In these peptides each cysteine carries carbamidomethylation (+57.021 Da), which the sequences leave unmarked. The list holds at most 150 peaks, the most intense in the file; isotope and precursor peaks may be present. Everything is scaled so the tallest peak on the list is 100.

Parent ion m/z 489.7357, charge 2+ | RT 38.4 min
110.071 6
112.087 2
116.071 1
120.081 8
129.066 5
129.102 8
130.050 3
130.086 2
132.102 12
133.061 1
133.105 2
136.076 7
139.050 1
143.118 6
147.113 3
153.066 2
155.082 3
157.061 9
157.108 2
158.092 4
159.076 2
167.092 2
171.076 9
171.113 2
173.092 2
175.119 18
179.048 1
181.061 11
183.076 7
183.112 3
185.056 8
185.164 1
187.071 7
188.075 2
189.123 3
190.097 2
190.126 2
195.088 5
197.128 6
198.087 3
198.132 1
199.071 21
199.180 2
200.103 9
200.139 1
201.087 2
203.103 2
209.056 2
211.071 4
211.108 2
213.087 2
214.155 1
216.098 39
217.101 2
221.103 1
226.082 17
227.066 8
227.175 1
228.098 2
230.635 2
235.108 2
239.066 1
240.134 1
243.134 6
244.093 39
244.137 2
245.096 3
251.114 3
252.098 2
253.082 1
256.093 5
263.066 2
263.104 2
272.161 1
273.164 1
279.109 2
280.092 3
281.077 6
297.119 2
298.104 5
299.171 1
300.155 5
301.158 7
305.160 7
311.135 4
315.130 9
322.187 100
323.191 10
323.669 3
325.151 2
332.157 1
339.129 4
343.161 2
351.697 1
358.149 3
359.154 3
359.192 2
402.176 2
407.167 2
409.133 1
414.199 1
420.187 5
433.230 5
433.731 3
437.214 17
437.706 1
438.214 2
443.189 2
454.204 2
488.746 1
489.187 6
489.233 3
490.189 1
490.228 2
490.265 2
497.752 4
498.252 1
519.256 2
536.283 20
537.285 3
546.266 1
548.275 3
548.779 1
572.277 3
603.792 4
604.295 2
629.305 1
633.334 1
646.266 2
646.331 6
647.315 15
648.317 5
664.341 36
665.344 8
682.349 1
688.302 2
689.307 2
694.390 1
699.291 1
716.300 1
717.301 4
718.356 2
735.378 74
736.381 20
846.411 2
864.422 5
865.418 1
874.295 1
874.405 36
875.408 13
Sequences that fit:
1. NEAQVDFR: 99%
Molecular formula: C41H63N13O15; Precursor error: +0.2 ppm; Intensity explained: 59%; Bond coverage: 7 of 7; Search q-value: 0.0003; Neutral mass: 977.457 Da; Specificity: one end was not made by the enzyme
Ion assignments:
322.187  y_2
735.378  y_6
244.093  b_2
216.098  a_2
664.341  y_5
536.283  y_4
736.381  y_6 isotope
175.119  y_1
437.214  y_3
226.082  b_2-H2O
647.315  y_5-NH3
323.191  y_2 isotope
315.130  b_3
200.103  int. AQ
227.066  b_2-NH3
665.344  y_5 isotope
120.081  immonium F
305.160  y_2-NH3
183.076  int. EA-H2O
646.331  y_5-H2O
298.104  b_3-NH3
864.422  y_7
420.187  y_3-NH3
648.317  y_5-NH3 isotope
158.092  y_1-NH3
537.285  y_4 isotope
323.669  y_5-H2O 2+
245.096  b_2 isotope
846.411  y_7-H2O
297.119  b_3-H2O
519.256  y_4-NH3
201.087  int. EA
490.228  int. QVDF
263.104  int. DF
438.214  y_3 isotope
217.101  a_2 isotope
173.092  int. EA-CO
157.108  y_1-H2O
343.161  int. QVD
718.356  y_6-NH3
112.087  immonium R-NH3
235.108  int. DF-CO
443.189  b_4
865.418  y_7 isotope
299.171  int. AQV
414.199  int. AQVD

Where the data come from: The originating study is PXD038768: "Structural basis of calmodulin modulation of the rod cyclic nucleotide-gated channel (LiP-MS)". Sample origin: Bos taurus. Sample details: material: rod outer segment membranes. The digesting enzyme was trypsin. Recorded with HCD fragmentation (instrument: Orbitrap Exploris 480).